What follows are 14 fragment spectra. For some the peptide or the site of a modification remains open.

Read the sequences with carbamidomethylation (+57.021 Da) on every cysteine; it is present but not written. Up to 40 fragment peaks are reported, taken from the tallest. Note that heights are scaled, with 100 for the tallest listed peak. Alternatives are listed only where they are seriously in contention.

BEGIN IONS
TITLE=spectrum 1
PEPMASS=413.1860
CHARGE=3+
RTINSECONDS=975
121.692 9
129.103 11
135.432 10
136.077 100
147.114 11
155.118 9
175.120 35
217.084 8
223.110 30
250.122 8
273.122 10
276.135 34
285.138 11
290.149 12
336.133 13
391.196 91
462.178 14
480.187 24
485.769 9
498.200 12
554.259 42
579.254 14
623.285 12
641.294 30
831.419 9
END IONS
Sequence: ESHSGVSYTDR (secure)
Modifications: none | Cleavages seen: 7 of 10 | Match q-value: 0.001 | Protein's organism: Trichoplusia ni
What each peak is:
- y1 +R, 175.120
- y2 +D, 290.149
- y3 +T, 391.196
- y4 +Y, 554.259
- y5 +S, 641.294
- b2 +ES, 217.084
- b5 +HSG, 498.200
- y2-17, 273.122
- y5-18, 623.285
- b3-18, 336.133
- b5-18, 480.187
- b6-18, 579.254
- immonium Y, 136.077

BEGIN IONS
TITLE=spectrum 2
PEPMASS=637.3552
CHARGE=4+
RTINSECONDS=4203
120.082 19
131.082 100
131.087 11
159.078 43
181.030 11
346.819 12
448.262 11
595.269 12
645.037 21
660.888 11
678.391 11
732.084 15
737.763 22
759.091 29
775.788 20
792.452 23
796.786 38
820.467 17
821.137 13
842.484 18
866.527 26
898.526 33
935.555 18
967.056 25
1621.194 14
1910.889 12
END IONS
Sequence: no reliable match

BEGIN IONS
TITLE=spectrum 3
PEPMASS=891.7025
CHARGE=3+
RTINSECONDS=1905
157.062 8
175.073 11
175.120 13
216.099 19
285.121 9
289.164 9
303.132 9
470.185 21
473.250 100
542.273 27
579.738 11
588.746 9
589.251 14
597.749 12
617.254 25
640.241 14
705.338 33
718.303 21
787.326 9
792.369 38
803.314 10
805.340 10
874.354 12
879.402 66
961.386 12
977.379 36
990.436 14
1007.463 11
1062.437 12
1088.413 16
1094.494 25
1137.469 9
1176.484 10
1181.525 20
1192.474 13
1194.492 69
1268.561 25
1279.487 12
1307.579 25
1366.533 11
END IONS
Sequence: unassigned

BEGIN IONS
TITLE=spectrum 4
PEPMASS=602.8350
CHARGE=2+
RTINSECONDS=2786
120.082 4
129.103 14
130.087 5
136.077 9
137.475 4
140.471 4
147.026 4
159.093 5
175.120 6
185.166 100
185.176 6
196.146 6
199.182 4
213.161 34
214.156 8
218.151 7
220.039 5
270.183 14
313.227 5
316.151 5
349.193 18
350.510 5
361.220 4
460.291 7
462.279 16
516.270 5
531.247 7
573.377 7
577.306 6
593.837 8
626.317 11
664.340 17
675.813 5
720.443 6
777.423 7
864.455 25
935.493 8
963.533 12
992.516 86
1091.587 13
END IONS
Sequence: no reliable match

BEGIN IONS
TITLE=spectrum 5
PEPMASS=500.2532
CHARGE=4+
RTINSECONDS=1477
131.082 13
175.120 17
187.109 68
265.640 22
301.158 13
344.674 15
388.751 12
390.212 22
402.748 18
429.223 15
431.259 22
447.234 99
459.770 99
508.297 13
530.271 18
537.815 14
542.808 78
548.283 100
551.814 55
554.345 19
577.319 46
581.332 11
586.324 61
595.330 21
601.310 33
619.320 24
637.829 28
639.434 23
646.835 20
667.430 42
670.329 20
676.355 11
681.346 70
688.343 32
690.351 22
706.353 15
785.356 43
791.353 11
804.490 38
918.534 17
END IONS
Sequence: unidentified

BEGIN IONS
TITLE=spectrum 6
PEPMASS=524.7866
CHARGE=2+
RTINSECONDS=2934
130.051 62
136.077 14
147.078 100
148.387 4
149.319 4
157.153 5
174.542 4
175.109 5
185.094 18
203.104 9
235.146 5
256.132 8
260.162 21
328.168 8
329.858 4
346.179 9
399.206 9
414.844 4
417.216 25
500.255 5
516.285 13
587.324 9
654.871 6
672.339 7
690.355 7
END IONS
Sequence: no peptide assigned

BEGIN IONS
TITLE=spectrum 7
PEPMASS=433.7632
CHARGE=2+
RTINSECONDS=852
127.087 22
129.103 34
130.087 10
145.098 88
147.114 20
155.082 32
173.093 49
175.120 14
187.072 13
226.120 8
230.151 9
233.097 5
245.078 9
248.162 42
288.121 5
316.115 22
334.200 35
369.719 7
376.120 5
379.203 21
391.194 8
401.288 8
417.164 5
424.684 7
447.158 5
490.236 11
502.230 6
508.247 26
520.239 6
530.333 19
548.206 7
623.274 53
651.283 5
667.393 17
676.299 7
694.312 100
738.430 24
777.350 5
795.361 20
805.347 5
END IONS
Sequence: KAHELIR (probable)
Modifications: none | Cleavages seen: 5 of 6 | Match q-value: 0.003 | Protein's organism: Trichoplusia ni
What each peak is:
- y1 +R, 175.120
- y3 +LI, 401.288
- y4 +E, 530.333
- y5 +H, 667.393
- y5^2+, 334.200
- y6 +A, 738.430
- y6^2+, 369.719

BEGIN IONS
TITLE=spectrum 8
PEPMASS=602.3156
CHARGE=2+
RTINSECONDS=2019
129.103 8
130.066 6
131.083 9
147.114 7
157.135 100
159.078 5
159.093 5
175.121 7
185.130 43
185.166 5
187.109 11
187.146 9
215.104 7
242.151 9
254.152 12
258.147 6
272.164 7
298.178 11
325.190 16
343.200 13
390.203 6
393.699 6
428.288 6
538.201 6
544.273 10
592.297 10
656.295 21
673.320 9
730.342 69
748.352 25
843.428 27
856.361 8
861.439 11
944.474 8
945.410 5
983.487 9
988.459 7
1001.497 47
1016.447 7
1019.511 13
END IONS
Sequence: no reliable match

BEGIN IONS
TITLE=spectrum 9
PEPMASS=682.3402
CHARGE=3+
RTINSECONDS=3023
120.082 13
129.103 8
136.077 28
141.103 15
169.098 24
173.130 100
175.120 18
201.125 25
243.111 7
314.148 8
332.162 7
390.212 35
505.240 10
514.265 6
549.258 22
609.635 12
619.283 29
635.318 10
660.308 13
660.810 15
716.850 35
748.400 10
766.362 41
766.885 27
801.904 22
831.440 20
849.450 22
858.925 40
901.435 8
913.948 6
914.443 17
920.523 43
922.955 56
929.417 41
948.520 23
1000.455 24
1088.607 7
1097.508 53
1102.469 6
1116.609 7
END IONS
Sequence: no peptide assigned

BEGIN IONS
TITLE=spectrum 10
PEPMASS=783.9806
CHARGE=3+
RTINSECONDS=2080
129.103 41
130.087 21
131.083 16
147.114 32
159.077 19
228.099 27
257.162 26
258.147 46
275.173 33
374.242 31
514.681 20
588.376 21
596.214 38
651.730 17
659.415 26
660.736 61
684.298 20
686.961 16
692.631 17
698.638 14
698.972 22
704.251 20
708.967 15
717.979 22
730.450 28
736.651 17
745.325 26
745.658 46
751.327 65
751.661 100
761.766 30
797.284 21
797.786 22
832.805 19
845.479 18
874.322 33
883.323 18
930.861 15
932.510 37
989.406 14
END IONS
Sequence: not identified

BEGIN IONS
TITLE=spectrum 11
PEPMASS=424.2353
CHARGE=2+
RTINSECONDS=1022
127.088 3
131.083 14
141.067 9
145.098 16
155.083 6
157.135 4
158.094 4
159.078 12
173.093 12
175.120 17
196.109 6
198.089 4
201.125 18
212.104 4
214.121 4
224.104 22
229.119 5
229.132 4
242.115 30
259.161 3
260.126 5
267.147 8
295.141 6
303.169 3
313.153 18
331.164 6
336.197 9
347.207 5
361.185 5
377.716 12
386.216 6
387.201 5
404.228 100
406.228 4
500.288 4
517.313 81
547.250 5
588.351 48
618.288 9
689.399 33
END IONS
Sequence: GTTAIGTAR (probable)
Modifications: none | Cleavages seen: 6 of 8 | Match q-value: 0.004 | Protein's organism: Trichoplusia ni
What each peak is:
- y1 +R, 175.120
- y3 +TA, 347.207
- y4 +G, 404.228
- y5 +I, 517.313
- y5^2+, 259.161
- y6 +A, 588.351
- y7 +T, 689.399
- b2 +GT, 159.078
- b3 +T, 260.126
- b4 +A, 331.164
- y1-17, 158.094
- y2-17, 229.132
- y4-18, 386.216
- y4-17, 387.201
- y5-17, 500.288
- y7-18^2+, 336.197
- b2-18, 141.067
- b3-18, 242.115
- b4-18, 313.153
- a2, 131.083
- a4, 303.169
- int. TA-28, 145.098
- int. TA-18, 155.083
- int. TA, 173.093

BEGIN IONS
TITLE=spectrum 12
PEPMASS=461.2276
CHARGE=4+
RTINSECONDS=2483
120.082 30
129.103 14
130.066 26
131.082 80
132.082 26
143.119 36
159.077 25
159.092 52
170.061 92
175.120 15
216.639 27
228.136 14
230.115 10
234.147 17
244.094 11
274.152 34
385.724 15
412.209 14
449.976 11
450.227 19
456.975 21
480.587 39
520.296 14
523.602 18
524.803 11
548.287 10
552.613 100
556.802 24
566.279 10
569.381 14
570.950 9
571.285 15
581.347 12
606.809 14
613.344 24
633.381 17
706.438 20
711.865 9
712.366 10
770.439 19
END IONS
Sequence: WSEAREFLFEDRTR (probable)
Modifications: none | Cleavages seen: 8 of 13 | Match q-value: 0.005 | Protein's organism: Trichoplusia ni
What each peak is:
- y1 +R, 175.120
- y3^2+ +RT, 216.639
- y4^2+ +D, 274.152
- y6^2+ +FE, 412.209
- y9^2+ +EFL, 606.809
- y11^3+ +AR, 480.587
- y12^3+ +E, 523.602
- y13^3+ +S, 552.613
- y11-17^2+, 711.865
- p-17^4+, 456.975
- immonium F, 120.082
- immonium W, 159.092
- y11-17^2+ iso1, 712.366

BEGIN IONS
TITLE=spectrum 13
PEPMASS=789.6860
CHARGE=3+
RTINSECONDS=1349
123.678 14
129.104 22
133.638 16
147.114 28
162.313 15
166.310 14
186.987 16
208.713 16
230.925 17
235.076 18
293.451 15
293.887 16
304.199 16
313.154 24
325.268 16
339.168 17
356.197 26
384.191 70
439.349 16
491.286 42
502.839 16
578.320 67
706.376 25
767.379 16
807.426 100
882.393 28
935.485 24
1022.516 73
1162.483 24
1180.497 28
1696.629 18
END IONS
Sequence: none found

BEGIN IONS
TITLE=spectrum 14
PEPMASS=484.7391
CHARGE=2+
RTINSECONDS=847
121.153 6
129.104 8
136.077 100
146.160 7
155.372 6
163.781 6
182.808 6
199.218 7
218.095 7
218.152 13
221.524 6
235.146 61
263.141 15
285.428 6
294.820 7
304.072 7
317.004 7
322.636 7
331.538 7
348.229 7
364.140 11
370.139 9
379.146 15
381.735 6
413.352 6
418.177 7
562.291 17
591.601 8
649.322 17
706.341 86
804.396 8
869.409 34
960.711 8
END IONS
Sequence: VYGSAGSEAK (probable)
Modifications: none | Cleavages seen: 5 of 9 | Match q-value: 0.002
What each peak is:
- y2 +AK, 218.152
- y6, 562.291
- y7 +S, 649.322
- y8 +G, 706.341
- y9 +Y, 869.409
- b2 +VY, 263.141
- y1-18, 129.104
- a2, 235.146
- immonium Y, 136.077

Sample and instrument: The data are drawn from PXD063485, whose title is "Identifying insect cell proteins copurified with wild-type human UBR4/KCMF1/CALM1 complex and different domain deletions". The biological material was derived from Trichoplusia ni. The sample: strain: High Five cells; material: purified recombinant human UBR4/KCMF1/CALM1 complex with copurified insect proteins; extract: HisTrap affinity and size-exclusion purification. The protein sample was treated with trypsin for digestion. Tandem mass spectra were obtained on Orbitrap Exploris 480 by means of HCD fragmentation.